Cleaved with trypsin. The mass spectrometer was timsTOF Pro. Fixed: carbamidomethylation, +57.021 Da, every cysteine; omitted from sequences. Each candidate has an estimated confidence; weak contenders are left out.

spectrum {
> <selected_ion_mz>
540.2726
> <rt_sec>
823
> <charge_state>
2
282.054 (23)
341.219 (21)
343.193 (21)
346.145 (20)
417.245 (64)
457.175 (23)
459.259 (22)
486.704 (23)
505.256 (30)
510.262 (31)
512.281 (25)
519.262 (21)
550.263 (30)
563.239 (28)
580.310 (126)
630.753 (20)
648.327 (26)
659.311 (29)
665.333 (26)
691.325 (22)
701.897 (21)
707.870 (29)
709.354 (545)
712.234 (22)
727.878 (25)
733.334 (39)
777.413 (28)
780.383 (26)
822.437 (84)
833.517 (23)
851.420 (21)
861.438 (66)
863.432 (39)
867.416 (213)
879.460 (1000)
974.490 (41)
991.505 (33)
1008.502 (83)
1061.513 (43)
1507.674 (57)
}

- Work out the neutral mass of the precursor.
  1078.531 Da, where the mass equals 2 times (m/z − 1.00728).

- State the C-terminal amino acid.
  Residue: lysine (K).

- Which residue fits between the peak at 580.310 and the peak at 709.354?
  The spacing of 129.044 matches glutamate (E), whose residue mass is 129.043.

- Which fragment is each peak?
  417.245 [y4+]; 580.310 [y5+]; 709.354 [y6+]; 822.437 [y7+]; 879.460 [y8+]; 1008.502 [y9+]

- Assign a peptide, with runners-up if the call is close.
  AEGIEYNVGK
How sure: 0.99
Runners-up: none

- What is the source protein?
  Dihydrolipoyl dehydrogenase (L917_10500, W2L0G4), residues 418 to 427 (other genes whose proteins hold it: 3).

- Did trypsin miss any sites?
  No missed cleavages.